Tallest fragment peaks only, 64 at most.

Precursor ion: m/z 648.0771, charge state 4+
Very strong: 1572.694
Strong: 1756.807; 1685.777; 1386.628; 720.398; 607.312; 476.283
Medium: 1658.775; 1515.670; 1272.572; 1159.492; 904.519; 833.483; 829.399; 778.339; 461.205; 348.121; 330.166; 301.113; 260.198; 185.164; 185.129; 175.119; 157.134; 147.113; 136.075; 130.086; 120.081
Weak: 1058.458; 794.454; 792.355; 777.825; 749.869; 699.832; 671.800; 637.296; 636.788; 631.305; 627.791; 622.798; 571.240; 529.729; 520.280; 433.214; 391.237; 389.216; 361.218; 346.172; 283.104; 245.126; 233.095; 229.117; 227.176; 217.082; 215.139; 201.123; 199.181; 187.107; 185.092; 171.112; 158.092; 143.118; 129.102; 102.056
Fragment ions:
147.113,y1 +K
260.198,y2 +I
391.237,y3 +M
520.280,y4 +E
607.312,y5 +S
720.398,y6 +L
833.483,y7 +I
904.519,y8 +A
792.355,b6
1058.458,b8 +HE
529.729,b8++
1159.492,b9 +T
1272.572,b10 +L
1386.628,b11 +N
1515.670,b12 +E
1572.694,b13 +G
1685.777,b14 +L
1756.807,b15 +A
129.102,y1-H2O
130.086,y1-NH3
627.791,b10-H2O++
778.339,b13-NH3++
143.118,internal GL-CO
157.134,internal LA-CO
171.112,internal GL
185.129,internal LA
199.181,internal IL-CO
201.123,internal LS
215.139,internal TL
217.082,internal SE
227.176,internal IL
283.104,internal NEG-H2O
301.113,internal NEG
330.166,internal LSE
348.121,internal SEM
461.205,internal LSEM
102.056,imm. E
120.081,imm. F
Ranking:
  TEEERFHETLNEGLAILSEMIK (confidence 0.99)
Modified residues: none
Chemical formula: C112H181N29O39S
Calculated monoisotopic mass: 2588.2792 Da
Matched intensity: 77%
Bond coverage: 15 of 21
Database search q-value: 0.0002
Protein: Alanine--tRNA ligase (alaS, O34526)
Location: 356-377
Species: Bacillus subtilis
Order taken from the database: T1-F6, H7-E8

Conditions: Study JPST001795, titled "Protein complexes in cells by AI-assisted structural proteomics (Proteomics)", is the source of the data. Sampled organism(s): Bacillus subtilis subsp. subtilis str. 168. Sample conditions: strain: 168. The proteins underwent trypsin digestion. MS/MS acquired on Q Exactive.